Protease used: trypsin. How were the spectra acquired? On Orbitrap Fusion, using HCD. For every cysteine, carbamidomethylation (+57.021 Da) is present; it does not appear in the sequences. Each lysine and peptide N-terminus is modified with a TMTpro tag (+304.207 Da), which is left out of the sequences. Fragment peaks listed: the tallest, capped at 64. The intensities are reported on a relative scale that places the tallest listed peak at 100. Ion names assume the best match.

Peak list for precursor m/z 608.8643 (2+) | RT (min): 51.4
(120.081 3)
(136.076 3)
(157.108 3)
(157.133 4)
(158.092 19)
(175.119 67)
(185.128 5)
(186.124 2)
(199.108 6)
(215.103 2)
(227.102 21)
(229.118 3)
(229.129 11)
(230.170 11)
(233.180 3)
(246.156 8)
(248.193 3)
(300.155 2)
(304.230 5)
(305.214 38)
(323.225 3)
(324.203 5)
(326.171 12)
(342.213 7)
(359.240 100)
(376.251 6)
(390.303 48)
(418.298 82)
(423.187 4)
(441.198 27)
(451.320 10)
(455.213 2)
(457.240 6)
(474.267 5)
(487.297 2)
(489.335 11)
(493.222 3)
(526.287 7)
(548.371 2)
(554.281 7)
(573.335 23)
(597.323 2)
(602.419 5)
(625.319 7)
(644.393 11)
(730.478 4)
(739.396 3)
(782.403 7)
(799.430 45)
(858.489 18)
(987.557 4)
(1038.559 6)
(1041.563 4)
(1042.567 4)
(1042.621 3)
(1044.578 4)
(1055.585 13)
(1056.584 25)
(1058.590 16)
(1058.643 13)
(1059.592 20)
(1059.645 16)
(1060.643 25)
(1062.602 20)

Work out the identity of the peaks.
* 175.119 = y1
* 246.156 = y2
* 359.240 = y3
* 474.267 = y4
* 573.335 = y5
* 799.430 = y7
* 418.298 = b1
* 644.393 = b3
* 858.489 = b5
* 157.108 = y1-H2O
* 158.092 = y1-NH3
* 229.129 = y2-NH3
* 342.213 = y3-NH3
* 457.240 = y4-NH3
* 782.403 = y7-NH3
* 390.303 = a1
* 157.133 = internal LA-CO
* 185.128 = internal LA
* 199.108 = internal PE-CO
* 215.103 = internal VD
* 227.102 = internal PE
* 229.118 = internal EV
* 300.155 = internal DLA
* 326.171 = internal PEV
* 441.198 = internal PEVD
* 554.281 = internal PEVDL
* 625.319 = internal PEVDLA
* 305.214 = tag ion

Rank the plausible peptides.
IPEVDLAR
How sure: 0.99

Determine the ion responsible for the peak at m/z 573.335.
m/z 573.335: y5, the last 5 residues (VDLAR), charge 1+.